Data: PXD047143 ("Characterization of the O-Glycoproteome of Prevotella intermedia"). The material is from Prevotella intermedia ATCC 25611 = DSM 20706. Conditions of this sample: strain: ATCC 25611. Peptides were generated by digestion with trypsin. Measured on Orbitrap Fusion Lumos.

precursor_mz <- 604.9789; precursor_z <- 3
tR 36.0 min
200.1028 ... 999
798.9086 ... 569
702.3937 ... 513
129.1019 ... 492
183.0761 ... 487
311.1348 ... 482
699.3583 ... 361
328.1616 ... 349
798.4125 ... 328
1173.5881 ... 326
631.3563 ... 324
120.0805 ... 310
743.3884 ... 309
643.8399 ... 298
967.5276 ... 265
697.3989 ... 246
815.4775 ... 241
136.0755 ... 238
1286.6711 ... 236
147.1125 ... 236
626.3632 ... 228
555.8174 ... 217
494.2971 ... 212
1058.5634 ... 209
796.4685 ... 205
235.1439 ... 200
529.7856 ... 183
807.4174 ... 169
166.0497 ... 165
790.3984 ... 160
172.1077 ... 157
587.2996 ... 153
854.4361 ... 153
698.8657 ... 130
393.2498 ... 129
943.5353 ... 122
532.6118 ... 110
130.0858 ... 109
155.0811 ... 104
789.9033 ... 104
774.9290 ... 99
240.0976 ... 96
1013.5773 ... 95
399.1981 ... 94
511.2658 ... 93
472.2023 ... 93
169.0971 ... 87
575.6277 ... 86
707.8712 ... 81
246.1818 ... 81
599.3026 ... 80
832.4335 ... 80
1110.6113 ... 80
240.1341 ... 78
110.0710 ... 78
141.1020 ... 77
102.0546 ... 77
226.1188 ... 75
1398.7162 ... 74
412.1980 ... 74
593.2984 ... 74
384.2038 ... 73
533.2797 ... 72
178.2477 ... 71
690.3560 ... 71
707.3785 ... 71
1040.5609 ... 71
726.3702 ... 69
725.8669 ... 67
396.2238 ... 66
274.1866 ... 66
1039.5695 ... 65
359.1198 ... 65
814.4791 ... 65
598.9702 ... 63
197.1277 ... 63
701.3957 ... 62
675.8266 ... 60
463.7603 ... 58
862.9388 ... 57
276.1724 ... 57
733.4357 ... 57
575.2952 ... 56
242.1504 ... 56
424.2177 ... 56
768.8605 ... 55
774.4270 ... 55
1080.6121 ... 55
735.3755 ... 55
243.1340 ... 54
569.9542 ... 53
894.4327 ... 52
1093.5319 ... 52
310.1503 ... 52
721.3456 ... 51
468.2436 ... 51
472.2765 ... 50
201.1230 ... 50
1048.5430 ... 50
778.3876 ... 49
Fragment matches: imm(H) (110.0710); imm(F) (120.0805); y1-H2O (129.1019); y1-NH3 (130.0858); y1 (147.1125); a2 (172.1077); b2-NH3 (183.0761); y3++ (197.1277); b2 (200.1028); QL internal (242.1504); y2 (246.1818); b3-H2O (310.1503); b3-NH3 (311.1348); b3 (328.1616); DDQ internal (359.1198); y3 (393.2498); b4 (399.1981); y8-NH3++ (463.7603); QLDD internal (472.2023); y8++ (472.2765); y4 (494.2971); y9++ (529.7856); y10++ (587.2996); prec-H2O+++ (598.9702); prec-NH3+++ (599.3026); y5 (631.3563); y11++ (643.8399); y12-H2O++ (698.8657); y12-NH3++ (699.3583); y6 (702.3937); y12++ (707.8712); y13++ (743.3884); y14-H2O++ (798.4125); y14-NH3++ (798.9086); y14++ (807.4174); y7 (815.4775); y15-NH3++ (862.9388); y8 (943.5353); y9-H2O (1040.5609); y9 (1058.5634); b10-H2O (1093.5319); y10 (1173.5881); y11 (1286.6711)
Call: AQQAQLDDQIAHTFVK, very strong, 99%
Mods: none
Calculated monoisotopic mass: 1811.9166 Da
Precursor neutral mass: 1811.915 Da